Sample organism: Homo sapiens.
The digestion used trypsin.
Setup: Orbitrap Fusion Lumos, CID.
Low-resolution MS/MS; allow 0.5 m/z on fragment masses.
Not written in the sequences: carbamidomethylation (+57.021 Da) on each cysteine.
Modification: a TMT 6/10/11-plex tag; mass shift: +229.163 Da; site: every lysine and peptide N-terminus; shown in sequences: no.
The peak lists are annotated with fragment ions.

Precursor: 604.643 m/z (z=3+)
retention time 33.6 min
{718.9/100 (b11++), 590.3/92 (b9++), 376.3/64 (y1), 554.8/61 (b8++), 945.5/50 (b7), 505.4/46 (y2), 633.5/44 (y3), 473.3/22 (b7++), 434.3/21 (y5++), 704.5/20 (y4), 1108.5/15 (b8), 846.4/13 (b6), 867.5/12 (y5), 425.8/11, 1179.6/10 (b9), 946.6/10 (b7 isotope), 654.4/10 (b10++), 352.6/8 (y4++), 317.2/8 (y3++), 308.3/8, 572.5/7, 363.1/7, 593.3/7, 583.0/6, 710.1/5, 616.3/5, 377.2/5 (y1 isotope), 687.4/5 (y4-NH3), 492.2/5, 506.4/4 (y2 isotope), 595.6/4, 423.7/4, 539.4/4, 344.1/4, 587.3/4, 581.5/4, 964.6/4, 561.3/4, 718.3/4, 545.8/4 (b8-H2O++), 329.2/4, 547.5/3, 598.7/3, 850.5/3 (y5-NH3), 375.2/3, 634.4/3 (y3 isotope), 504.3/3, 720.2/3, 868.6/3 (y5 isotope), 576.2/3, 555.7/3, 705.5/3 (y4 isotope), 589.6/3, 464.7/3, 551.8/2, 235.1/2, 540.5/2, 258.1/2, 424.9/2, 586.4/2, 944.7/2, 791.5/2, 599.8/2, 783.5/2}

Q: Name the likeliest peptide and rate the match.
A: GDQNSDVYAQEK
Conf.: high
Other candidates: none

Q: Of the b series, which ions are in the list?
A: b6, b7, b8, b9, b10 and b11.